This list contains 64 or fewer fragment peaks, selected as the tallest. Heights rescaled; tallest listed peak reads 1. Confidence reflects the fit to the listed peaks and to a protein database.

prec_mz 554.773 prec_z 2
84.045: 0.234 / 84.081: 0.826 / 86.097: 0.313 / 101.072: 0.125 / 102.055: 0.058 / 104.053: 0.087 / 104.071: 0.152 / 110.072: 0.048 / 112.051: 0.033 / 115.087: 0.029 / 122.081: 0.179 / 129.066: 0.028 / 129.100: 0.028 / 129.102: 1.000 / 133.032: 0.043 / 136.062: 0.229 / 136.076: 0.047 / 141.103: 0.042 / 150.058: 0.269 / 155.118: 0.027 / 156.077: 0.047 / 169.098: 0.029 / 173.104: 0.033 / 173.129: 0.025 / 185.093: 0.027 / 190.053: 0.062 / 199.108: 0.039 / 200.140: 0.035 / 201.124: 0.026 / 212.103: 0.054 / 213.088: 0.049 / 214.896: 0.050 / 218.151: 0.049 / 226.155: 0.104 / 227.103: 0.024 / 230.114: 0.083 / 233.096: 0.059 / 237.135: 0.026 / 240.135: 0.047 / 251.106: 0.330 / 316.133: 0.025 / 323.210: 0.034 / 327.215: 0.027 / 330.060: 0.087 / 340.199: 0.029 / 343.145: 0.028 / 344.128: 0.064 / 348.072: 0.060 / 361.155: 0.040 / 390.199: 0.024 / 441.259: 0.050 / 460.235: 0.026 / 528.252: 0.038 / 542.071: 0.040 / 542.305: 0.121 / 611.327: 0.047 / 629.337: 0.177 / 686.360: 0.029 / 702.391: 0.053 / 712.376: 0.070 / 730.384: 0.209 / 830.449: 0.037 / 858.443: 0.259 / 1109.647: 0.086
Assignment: RVANTSTQTM - 0.99
Modifications: none
Molecular formula: C43H77N15O17S
Share of listed intensity explained: 33%
Organism: Homo sapiens
Measured neutral mass: 1107.531 Da
Assignments: y1 150.058, y2 251.106, b3 327.215, b4 441.259, b5 542.305, b6 629.337, b7 730.384, b8 858.443, y2-H2O 233.096, y3-H2O 361.155, b6-H2O 611.327, b7-H2O 712.376, a7 702.391, a8 830.449, immonium Q-NH3 84.045, immonium Q 101.072, immonium M 104.053

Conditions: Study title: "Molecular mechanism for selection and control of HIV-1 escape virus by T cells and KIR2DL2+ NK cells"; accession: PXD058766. The study's record names Homo sapiens and Human immunodeficiency virus 1. The sample: strain: CD4.221-C*12:02; material: B lymphoblastoid cells; treatment: HIV-1 NL4-3 PolV472A infection; genotype: virus Pol V472A mutant; time: 3 days post infection; extract: HLA class I peptides (W6/32 immunoprecipitation); fraction: odd fraction pool. These are peptides measured without any protease digest. The measurements were made on Q Exactive HF.